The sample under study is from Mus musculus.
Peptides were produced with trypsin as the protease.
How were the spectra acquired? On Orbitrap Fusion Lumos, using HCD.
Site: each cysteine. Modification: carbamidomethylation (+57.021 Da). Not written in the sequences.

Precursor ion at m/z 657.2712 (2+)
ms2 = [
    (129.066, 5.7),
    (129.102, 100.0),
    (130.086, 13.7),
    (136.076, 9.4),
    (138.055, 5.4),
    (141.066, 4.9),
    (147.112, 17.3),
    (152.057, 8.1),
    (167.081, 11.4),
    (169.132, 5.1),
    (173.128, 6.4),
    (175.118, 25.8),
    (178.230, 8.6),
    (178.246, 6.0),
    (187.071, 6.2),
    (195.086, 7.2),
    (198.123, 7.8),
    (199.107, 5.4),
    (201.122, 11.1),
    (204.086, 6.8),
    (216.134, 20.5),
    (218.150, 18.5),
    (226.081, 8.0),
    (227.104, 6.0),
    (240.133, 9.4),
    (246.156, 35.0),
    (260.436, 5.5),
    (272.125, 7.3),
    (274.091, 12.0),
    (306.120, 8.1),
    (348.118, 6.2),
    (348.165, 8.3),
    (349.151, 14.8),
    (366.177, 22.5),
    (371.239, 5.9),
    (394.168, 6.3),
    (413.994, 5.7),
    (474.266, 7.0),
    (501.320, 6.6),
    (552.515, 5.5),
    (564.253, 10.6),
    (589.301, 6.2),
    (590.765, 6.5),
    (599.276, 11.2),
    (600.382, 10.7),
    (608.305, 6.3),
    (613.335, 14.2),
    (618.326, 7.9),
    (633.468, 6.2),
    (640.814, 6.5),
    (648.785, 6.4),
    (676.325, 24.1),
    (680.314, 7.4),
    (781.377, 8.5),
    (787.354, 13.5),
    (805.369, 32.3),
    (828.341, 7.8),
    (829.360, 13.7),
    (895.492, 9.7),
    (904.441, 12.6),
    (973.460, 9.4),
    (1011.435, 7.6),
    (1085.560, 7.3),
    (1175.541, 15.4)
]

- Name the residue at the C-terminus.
  The residue is arginine (R).

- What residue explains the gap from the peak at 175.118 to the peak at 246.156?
  The peaks are 71.038 apart, matching alanine (A) with residue mass 71.037.

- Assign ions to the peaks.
  175.118 → y1
226.081 → b2-NH3
246.156 → y2
474.266 → y4
589.301 → y5
676.325 → y6
787.354 → y7-H2O
805.369 → y7
904.441 → y8
973.460 → y9-H3PO4

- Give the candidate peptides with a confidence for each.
  QNS(ph)VESDLDAR (almost certain)